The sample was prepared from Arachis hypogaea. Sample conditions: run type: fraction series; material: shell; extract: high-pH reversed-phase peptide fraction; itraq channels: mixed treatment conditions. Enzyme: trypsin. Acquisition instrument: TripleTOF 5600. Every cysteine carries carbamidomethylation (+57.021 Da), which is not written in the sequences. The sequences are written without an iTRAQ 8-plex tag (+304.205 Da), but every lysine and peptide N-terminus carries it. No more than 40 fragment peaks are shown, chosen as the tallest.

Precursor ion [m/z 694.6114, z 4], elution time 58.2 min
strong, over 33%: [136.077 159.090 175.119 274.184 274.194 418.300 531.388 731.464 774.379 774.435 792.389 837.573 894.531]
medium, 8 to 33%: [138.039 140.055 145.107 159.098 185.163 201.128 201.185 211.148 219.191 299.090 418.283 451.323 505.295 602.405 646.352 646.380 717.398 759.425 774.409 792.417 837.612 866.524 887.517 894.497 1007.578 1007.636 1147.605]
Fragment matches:
- 175.12: y_1
- 646.35: y_6
- 759.43: y_7
- 505.30: b_2
- 792.42: b_5
- 1147.61: b_9
- 774.38: b_5-H2O
Sequence: AEATDVANAVLDGSDAIVLGAETLR [fairly high, 90%]
Calculated mass: 2774.4605 Da; Precursor error: -15.8 ppm; Matched intensity: 16%; Cleavages seen: 6 of 24; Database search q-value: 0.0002; Observed mass: 2774.416 Da